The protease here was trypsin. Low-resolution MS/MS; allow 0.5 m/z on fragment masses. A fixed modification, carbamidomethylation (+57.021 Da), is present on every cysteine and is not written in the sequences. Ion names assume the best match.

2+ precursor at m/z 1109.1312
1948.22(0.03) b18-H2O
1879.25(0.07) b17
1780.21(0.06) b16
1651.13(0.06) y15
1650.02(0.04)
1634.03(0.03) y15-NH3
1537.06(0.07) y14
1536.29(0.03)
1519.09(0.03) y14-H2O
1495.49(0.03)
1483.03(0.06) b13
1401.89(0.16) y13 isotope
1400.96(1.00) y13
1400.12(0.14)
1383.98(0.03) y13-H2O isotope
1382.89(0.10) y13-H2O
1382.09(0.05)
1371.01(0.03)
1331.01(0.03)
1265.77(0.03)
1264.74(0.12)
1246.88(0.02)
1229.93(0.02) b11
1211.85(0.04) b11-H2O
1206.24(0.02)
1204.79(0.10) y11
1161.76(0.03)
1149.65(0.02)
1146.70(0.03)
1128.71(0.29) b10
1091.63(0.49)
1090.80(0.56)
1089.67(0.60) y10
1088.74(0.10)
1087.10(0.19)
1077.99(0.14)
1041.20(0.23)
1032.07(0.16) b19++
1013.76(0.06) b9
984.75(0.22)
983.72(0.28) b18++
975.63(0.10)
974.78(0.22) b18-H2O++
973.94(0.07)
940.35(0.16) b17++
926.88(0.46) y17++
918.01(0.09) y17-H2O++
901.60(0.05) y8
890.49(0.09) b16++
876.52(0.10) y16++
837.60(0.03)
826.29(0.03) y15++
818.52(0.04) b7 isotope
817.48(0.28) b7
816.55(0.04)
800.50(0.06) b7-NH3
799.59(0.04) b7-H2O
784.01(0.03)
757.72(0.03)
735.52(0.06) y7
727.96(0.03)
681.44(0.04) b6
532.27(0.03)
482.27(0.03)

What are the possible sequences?
1) IK(+8)DTTNK(+8)PVDTSR(+10)PTVVSPK(+8) (0.99)

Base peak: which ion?
The identity of the m/z 1400.96 peak is y13: the last 13 residues (PVDTSRPTVVSPK), charge 1+.

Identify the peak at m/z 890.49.
What appears at m/z 890.49 is b16++, namely the first 16 residues (IKDTTNKPVDTSRPTV), charge 2+.

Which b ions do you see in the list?
b6, b7, b9, b10, b11, b13, b16, b17, b18 and b19.